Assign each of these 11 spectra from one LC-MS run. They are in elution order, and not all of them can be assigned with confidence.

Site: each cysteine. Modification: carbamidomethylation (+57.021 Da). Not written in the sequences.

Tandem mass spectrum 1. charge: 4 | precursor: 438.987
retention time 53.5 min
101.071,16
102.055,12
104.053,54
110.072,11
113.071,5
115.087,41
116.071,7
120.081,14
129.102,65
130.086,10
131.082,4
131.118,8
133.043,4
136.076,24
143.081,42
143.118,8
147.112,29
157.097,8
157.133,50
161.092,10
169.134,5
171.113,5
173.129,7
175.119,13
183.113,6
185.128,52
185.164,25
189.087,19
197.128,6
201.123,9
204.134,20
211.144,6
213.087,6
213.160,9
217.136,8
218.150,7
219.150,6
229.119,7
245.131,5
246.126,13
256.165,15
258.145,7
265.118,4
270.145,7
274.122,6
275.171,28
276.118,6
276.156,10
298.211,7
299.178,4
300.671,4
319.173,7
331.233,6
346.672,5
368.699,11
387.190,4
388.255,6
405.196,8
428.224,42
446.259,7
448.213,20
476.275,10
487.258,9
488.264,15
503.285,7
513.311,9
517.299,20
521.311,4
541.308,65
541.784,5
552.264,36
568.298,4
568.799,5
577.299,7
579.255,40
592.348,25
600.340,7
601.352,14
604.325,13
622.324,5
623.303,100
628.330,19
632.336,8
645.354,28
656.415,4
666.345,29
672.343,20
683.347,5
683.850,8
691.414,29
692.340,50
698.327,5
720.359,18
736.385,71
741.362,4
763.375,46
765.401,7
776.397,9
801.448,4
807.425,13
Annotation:
147.112	y1 +K
204.134	y2 +G
275.171	y3 +A
388.255	y4 +I
503.285	y5 +D
600.340	y6 +P
300.671	y6^2
801.448	b7
541.784	b10^2 +HGS
577.299	b11^2 +A
683.347	b13^2 +PD
129.102	y1-H2O
130.086	y1-NH3
258.145	y3-NH3
183.113	b2-NH3
568.298	b11-H2O^2
102.055	Imm-E
110.072	Imm-H
136.076	Imm-Y
568.799	b11-H2O^2+i
683.850	b13^2+i
Sequence: KALYEPVHGSAPDIAGK
Match probability: 0.90
Molecular formula: C79H125N21O24
Matched intensity: 17%
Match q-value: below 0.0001
Probably mixed in: RAAELMQADLAK/3 at m/z 439.57, with y2 218.150, y3 331.233, b4 428.224, y4 446.259, y5 517.299, b5 541.308, y6 645.354, y7 776.397

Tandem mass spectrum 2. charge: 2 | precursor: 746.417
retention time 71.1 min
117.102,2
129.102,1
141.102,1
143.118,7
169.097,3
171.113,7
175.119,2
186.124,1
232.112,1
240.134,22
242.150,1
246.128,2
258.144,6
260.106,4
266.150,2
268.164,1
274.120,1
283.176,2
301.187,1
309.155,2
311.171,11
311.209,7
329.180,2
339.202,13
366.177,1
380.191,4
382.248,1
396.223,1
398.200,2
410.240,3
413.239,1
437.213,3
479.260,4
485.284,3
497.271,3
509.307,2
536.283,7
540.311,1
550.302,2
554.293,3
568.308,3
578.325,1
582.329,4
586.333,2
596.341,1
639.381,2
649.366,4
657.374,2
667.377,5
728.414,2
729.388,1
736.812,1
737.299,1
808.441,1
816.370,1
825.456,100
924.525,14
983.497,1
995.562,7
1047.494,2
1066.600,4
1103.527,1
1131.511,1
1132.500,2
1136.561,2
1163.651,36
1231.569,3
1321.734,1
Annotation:
175.119	y1 +R
485.284	y5
586.333	y6 +T
657.374	y7 +A
825.456	y9 +PA
924.525	y10 +V
995.562	y11 +A
1066.600	y12 +A
1163.651	y13 +P
582.329	y13^2
171.113	b2 +GI
258.144	b3 +S
329.180	b4 +A
497.271	b6 +PA
568.308	b7 +A
667.377	b8 +V
240.134	b3-H2O
311.171	b4-H2O
479.260	b6-H2O
550.302	b7-H2O
649.366	b8-H2O
143.118	a2
301.187	a4
540.311	a7
639.381	a8
141.102	int. AP-CO
169.097	int. AP
242.150	int. AAV
268.164	int. AVP
339.202	int. PAAV
Sequence: GISAPAAVPAATPAAAR
Match probability: 0.99
Molecular formula: C65H110N20O20
Matched intensity: 78%
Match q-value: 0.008

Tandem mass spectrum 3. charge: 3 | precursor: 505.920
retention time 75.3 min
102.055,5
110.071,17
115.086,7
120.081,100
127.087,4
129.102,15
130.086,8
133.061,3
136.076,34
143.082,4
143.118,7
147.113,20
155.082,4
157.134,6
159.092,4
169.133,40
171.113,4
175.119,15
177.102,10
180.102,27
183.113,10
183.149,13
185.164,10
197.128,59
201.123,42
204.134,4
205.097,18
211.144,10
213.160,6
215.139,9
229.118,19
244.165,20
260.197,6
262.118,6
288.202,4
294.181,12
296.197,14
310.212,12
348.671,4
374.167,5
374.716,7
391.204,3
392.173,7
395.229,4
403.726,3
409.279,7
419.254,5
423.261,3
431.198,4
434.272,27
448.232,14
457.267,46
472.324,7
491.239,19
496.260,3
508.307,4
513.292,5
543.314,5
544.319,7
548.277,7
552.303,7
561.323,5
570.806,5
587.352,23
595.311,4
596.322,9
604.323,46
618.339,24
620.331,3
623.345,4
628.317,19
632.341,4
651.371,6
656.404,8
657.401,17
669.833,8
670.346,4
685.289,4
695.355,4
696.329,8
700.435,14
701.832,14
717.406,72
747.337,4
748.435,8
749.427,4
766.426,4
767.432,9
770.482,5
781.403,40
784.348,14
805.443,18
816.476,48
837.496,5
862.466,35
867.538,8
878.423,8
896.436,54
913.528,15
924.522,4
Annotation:
175.119	y1 +R
288.202	y2 +L
472.324	y4 +AI
587.352	y5 +D
294.181	y5^2
700.435	y6 +I
837.496	y7 +H
419.254	y7^2
924.522	y8 +S
513.292	y9^2 +T
570.806	y10^2 +D
628.317	y11^2 +D
701.832	y12^2 +M[+15.9949]
669.833	y12-CH4SO^2
110.071	Imm-H
Sequence: LM[+15.9949]DDTSHIDAILR
Match probability: 0.90
Molecular formula: C63H106N18O23S
Matched intensity: 11%
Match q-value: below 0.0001
Probably mixed in: VPVIIVCGR/2 at m/z 506.80, with b2 197.128, b3 296.197, y3 392.173, b4 409.279, y4 491.239, y5 604.323, y6 717.406, y7 816.476, y8 913.528

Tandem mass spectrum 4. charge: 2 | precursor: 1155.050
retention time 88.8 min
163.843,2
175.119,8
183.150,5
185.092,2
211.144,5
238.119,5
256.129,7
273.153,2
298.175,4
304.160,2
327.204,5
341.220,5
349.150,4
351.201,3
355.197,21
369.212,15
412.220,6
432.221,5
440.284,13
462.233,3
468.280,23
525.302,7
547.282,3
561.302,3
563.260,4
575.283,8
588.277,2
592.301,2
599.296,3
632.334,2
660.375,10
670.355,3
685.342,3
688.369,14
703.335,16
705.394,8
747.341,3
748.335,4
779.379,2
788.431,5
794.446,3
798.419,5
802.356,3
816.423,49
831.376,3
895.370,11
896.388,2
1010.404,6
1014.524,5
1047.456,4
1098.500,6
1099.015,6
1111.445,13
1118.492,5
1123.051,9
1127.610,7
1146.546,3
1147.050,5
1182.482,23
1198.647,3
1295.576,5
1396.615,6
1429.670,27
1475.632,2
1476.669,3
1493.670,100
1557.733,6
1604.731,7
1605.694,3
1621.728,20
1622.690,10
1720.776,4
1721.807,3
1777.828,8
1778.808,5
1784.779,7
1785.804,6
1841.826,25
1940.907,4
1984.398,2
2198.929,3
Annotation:
175.119	y1 +R
304.160	y2 +E
432.221	y3 +Q
563.260	y4 +M
748.335	y6 +GQ
895.370	y7 +M[+15.9949]
1010.404	y8 +D
1111.445	y9 +T
1182.482	y10 +A
1295.576	y11 +L
1396.615	y12 +T
1493.670	y13 +P
747.341	y13^2
1621.728	y14 +Q
1784.779	y15 +Y
1841.826	y16 +G
1940.907	y17 +V
1098.500	y20^2 +PSA
211.144	b2 +IP
298.175	b3 +S
369.212	b4 +A
468.280	b5 +V
525.302	b6 +G
688.369	b7 +Y
816.423	b8 +Q
1014.524	b10 +PT
1127.610	b11 +L
1198.647	b12 +A
831.376	y7-CH4SO
1047.456	y9-CH4SO
1118.492	y10-CH4SO
1429.670	y13-CH4SO
1557.733	y14-CH4SO
802.356	y14-H2O^2
351.201	b4-H2O
670.355	b7-H2O
798.419	b8-H2O
183.150	a2
341.220	a4
440.284	a5
660.375	a7
788.431	a8
1123.051	parent-CH4SO^2
1146.546	parent-NH3^2
185.092	int. PS
238.119	int. PSA-H2O
256.129	int. PSA
349.150	int. GYQ
355.197	int. PSAV
412.220	int. PSAVG
575.283	int. PSAVGY
1147.050	parent-NH3^2+i
Sequence: IPSAVGYQPTLATDM[+15.9949]GQMQER
Match probability: 0.99
Molecular formula: C97H157N27O34S2
Matched intensity: 82%
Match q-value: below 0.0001

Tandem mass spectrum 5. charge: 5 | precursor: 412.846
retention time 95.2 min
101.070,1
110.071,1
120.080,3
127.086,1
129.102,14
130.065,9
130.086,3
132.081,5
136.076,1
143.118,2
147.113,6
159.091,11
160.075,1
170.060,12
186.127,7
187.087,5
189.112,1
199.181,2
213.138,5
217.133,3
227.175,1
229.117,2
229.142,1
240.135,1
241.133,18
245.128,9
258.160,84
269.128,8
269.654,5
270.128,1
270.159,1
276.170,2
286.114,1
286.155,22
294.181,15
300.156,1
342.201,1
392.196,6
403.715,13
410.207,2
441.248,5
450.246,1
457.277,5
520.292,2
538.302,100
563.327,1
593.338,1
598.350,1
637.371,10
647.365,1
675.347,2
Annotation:
147.113	y1 +K
457.277	y5
229.142	y5^2
593.338	y12^2
450.246	b5
563.327	b6 +I
129.102	y1-H2O
130.086	y1-NH3
101.070	a2
110.071	Imm-H
Sequence: AGAHIIALKDMAGLLKPAAAK
Match probability: 0.80

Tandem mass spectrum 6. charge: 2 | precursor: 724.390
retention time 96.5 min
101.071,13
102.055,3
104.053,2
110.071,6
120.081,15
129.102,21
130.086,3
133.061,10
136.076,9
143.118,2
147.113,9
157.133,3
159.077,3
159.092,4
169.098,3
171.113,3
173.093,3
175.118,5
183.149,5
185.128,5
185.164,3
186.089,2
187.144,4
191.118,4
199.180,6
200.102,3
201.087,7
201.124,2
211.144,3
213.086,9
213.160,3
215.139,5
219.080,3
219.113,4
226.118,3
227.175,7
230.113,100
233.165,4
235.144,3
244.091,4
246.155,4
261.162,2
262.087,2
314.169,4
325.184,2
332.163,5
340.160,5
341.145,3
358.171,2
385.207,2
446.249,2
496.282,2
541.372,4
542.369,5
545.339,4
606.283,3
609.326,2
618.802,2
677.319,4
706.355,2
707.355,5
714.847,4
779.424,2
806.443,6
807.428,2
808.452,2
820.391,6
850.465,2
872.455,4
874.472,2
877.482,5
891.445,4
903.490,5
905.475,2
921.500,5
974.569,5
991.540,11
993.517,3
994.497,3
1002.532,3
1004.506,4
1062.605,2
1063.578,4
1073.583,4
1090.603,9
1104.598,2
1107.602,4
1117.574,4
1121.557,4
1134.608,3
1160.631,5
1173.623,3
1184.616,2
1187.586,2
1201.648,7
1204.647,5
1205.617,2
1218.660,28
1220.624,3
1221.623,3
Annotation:
147.113	y1 +K
609.326	y5
779.424	y7 +AV
850.465	y8 +A
921.500	y9 +A
1063.578	y11 +AA
1134.608	y12 +A
201.087	b2 +AE
314.169	b3 +L
385.207	b4 +A
129.102	y1-H2O
130.086	y1-NH3
903.490	y9-H2O
1117.574	y12-NH3
173.093	a2
102.055	Imm-E
136.076	Imm-Y
Sequence: AELAAAAAAVAYVEK
Match probability: 0.90
Molecular formula: C65H106N16O21
Matched intensity: 16%
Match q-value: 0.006

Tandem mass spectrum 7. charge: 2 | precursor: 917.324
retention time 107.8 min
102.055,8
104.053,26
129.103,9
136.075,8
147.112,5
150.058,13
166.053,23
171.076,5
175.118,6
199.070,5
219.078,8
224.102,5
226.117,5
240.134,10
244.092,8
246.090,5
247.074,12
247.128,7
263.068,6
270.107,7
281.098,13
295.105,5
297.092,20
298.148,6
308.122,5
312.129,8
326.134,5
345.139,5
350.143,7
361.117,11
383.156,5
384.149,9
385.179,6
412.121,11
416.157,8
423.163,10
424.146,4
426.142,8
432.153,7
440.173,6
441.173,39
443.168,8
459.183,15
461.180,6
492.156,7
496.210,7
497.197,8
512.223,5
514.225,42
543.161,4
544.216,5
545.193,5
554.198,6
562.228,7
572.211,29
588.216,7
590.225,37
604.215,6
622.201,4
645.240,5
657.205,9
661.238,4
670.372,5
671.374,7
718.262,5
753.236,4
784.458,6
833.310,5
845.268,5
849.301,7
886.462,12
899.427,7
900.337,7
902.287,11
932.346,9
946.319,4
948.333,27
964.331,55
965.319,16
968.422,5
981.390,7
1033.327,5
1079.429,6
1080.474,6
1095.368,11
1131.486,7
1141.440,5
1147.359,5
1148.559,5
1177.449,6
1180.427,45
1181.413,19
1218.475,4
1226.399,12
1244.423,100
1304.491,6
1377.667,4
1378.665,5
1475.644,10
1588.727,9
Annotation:
150.058	y1 +M
297.092	y2 +M[+15.9949]
412.121	y3 +D
543.161	y4 +M
657.205	y6 +GG
845.268	y8 +GM
902.287	y9 +G
1033.327	y10 +M
1147.359	y12 +GG
1244.423	y13 +P
345.139	b4
459.183	b6 +GG
590.225	b7 +M
932.346	b11
1177.449	b14 +GGM
1180.427	y13-CH4SO
1226.399	y13-H2O
199.070	b2-H2O
270.107	b3-H2O
384.149	b5-H2O
441.173	b6-H2O
572.211	b7-H2O
102.055	a1
562.228	a7
246.090	int. GGM
361.117	int. GGMD
104.053	Imm-M
Sequence: ESAGGGMPGGMGGMGGMDM[+15.9949]M
Match probability: 0.45
Not ruled out: ESAGGGMPGGMGGMGGMDMM[+15.9949], probability 0.45; ESAGGGMPGGMGGMGGM[+15.9949]DMM, probability 0.05

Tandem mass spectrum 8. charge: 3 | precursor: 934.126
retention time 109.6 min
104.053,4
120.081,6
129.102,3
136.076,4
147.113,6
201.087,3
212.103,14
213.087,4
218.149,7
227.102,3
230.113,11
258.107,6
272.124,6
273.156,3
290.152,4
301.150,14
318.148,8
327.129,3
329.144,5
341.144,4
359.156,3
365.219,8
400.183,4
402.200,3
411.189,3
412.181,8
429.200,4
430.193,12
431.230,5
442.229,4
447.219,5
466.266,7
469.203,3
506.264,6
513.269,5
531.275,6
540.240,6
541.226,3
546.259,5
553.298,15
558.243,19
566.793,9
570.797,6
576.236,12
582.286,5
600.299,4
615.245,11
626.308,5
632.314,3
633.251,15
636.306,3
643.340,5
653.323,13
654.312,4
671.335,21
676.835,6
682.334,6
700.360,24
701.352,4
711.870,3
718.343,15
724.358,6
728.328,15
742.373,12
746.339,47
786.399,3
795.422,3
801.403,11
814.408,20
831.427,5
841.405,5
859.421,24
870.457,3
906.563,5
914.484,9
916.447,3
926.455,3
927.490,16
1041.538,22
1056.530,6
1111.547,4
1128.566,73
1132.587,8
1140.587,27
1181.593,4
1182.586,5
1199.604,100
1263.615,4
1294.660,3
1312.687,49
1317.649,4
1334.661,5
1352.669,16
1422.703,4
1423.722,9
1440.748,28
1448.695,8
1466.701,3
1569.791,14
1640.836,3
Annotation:
700.360	y6
1140.587	y10
570.797	y10^2
1352.669	y12 +PD
676.835	y12^2
1466.701	y13 +N
801.403	b7
914.484	b8 +I
531.275	b9^2 +F
1132.587	b10 +A
566.793	b10^2
1263.615	b11 +M
632.314	b11^2
1334.661	b12 +A
1448.695	b13 +N
513.269	y9-H2O^2
1317.649	b12-NH3
104.053	Imm-M
120.081	Imm-F
Sequence: SM[+15.9949]AERPIIFAMANPDPEITPEEVAR
Match probability: 0.90
Molecular formula: C121H194N32O40S2
Matched intensity: 16%
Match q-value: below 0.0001

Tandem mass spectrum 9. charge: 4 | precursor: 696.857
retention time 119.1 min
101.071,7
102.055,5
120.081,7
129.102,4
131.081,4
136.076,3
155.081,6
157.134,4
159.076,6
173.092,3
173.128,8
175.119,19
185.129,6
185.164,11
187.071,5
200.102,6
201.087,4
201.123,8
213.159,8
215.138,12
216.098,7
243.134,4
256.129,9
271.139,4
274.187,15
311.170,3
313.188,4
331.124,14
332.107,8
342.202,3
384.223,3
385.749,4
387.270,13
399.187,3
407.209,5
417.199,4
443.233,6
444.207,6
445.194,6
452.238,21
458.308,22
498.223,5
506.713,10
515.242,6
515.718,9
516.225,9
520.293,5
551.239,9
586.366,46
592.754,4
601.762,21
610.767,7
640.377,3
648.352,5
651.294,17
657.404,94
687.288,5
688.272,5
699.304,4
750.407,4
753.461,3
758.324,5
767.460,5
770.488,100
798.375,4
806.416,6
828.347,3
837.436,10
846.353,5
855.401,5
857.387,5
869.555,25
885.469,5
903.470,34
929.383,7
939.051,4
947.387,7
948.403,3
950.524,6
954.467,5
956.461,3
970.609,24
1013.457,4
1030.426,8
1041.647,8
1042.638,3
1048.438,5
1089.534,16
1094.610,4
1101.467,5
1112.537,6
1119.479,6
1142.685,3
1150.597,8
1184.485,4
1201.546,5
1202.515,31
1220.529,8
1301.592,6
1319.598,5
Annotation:
175.119	y1 +R
407.209	y3 +TM
520.293	y4 +L
648.352	y5 +Q
806.416	y7 +GT
903.470	y8 +P
452.238	y8^2
1089.534	y10 +GE
159.076	b2 +GT
256.129	b3 +P
857.387	b9
956.461	b10 +V
1013.457	b11 +G
1112.537	b12 +V
885.469	y8-H2O
443.233	y8-H2O^2
131.081	a2
101.071	Imm-Q
102.055	Imm-E
Sequence: GTPVNMGEAVGVIAAQSIGEPGTQLTMR
Match probability: 0.90
Molecular formula: C117H198N34O40S2
Matched intensity: 17%
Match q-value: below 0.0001
Probably mixed in: TNDIAGDGTTTATVLAQAIVR/3 at m/z 696.70, with b2 216.098, y2 274.187, b3 331.124, y3 387.270, b4 444.207, y4 458.308, y5 586.366, y6 657.404, y7 770.488, y8 869.555, y9 970.609, y10 1041.647, y11 1142.685

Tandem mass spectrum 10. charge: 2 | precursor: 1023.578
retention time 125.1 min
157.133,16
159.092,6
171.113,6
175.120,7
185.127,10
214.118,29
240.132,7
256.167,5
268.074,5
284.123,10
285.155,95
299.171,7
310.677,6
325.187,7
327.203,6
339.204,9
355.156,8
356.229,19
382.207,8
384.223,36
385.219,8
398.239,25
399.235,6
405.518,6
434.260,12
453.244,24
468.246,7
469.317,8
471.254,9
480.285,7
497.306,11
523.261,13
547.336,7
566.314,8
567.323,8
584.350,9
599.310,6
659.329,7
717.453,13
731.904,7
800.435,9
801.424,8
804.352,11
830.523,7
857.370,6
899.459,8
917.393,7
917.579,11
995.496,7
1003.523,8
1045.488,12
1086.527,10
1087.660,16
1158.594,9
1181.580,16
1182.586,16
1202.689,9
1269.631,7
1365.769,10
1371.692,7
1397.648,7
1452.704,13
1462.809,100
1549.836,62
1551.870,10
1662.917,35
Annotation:
434.260	y4
547.336	y5 +I
717.453	y7 +GI
830.523	y8 +I
917.579	y9 +S
1087.660	y11 +GL
1202.689	y12 +D
1365.769	y13 +Y
1462.809	y14 +P
731.904	y14^2
1549.836	y15 +S
1662.917	y16 +L
214.118	b2 +VN
285.155	b3 +A
384.223	b4 +V
497.306	b5 +L
584.350	b6 +S
480.285	b5-NH3
567.323	b6-NH3
356.229	a4
171.113	int. AV
398.239	int. NAVL
Sequence: VNAVLSPYDGLSIGIISSLK
Match probability: 0.99
Molecular formula: C93H156N22O29
Matched intensity: 58%
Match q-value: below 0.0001

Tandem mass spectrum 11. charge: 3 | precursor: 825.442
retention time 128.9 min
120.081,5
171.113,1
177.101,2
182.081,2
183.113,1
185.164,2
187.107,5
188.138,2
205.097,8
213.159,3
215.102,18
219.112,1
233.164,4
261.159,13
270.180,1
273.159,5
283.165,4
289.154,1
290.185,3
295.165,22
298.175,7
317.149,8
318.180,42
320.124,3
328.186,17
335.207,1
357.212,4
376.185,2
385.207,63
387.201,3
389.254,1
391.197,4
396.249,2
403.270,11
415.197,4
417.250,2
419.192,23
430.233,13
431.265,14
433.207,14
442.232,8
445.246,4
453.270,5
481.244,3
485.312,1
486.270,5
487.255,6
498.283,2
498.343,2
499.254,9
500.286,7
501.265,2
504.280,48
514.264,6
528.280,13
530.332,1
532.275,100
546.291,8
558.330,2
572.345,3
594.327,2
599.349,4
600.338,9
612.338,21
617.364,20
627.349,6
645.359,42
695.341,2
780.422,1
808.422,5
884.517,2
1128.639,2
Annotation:
498.343	y4
884.517	y8
1128.639	y10 +PF
219.112	b2 +AF
391.197	b4 +AT
120.081	Imm-F
Sequence: AFATGAPILLM[+15.9949]DEPFSALDPLIR
Match probability: 0.60

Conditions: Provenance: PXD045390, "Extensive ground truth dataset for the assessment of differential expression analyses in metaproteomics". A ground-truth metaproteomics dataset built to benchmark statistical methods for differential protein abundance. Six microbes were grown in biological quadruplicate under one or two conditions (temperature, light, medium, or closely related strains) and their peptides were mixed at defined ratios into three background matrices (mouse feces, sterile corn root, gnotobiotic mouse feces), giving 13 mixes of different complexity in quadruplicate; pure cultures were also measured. Protein digestion was performed with trypsin. Which instrument and fragmentation? Orbitrap Exploris 480 and HCD.